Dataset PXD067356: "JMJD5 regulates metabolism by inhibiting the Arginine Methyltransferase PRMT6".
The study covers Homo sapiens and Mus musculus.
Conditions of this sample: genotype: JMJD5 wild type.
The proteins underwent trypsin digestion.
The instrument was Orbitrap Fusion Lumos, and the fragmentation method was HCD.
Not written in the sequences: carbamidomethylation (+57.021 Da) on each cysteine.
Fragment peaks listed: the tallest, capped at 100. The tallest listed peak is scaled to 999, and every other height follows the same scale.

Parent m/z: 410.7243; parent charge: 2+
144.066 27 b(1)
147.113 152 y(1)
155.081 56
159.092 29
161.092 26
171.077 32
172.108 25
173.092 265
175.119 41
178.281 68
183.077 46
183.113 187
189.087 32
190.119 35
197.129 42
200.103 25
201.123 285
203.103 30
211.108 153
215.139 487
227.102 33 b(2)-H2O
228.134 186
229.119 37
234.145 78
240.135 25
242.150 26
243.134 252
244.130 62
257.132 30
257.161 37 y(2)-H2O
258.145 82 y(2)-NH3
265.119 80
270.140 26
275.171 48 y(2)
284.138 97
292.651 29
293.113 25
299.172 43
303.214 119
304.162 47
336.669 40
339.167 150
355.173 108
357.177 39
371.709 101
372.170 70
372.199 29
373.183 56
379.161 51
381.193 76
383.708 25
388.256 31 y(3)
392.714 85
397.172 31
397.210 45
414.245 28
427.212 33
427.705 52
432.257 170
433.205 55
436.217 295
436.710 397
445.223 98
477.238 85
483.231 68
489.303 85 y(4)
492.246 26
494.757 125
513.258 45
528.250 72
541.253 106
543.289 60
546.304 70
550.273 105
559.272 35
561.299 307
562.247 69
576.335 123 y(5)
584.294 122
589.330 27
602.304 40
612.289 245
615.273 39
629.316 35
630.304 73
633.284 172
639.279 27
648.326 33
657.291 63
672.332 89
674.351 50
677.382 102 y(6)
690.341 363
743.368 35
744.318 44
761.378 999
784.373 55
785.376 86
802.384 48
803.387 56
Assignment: [Acetyl]-TTSTLQK
Assignment confidence: 0.90
Modified residues: acetylation on the N-terminus; Calculated monoisotopic mass: 819.4338 Da; Share of listed intensity explained: 7%; Cleavages seen: 6 of 6; Observed mass: 819.434 Da; Residues the ladder does not order: none
Likely also present: LEVQAEEERK, 3+, precursor 410.88. Ions: b(2) 243.134, y(2) 303.214, y(3) 432.257, y(4) 561.299, y(5) 690.341, y(6) 761.378